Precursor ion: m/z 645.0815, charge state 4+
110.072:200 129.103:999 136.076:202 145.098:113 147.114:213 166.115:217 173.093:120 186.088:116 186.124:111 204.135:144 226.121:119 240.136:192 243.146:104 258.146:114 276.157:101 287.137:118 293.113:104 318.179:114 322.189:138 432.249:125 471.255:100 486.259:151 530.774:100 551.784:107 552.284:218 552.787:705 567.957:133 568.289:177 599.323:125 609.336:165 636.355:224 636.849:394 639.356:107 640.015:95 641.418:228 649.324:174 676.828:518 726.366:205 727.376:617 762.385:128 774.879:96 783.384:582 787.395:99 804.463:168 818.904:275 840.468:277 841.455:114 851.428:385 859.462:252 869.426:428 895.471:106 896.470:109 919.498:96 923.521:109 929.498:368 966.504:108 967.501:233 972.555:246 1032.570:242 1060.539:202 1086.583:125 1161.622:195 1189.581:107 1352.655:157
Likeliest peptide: KAPTQGSGITANVYEMPKEAVEEK
Est. probability: 90%
Other contenders: -
Chemical formula: C111H181N29O39S
Calculated mass: 2576.2792 Da
Share of listed intensity explained: 43%
Bond coverage: 11 of 23
Source protein: HlyD family secretion protein (C3Y92_18950, A0A4P6HPH9)
Location: 51-74
Neutral mass: 2576.297 Da
Residues the ladder does not order: K1-G8, P17-E22
Assignments: 129.103 (y1-H2O), 136.076 (immonium Y), 147.114 (y1), 258.146 (y2-H2O), 276.157 (y2), 287.137 (internal-TQG), 471.255 (b10++), 486.259 (y4-H2O), 530.774 (y9++), 676.828 (y11++), 726.366 (y12++), 727.376 (b8), 783.384 (y13++), 818.904 (y14++), 840.468 (b9), 869.426 (y15++), 929.498 (y8), 1060.539 (y9), 1189.581 (y10), 1352.655 (y11)
Probably mixed in: KELDYPLLNKG [z=2] - 204.135 (y2), 318.179 (y3), 649.324 (b5), 804.463 (y7), 859.462 (b7), 919.498 (y8), 1086.583 (b9), 1161.622 (y10)

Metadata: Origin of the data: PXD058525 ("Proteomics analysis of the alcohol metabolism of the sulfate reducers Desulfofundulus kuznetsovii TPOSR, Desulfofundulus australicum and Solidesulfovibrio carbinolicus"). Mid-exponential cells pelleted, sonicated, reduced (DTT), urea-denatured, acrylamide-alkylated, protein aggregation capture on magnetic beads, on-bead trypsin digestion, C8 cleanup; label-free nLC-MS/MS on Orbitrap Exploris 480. The sample: material: cells; genotype: wild type; treatment: electron donor: ethanol; dose: 20 mM; medium: sulfate basal medium with cobalt and vitamin B12; time: mid-exponential phase. The enzyme used for digestion was trypsin. Measured on Orbitrap Exploris 480 (HCD).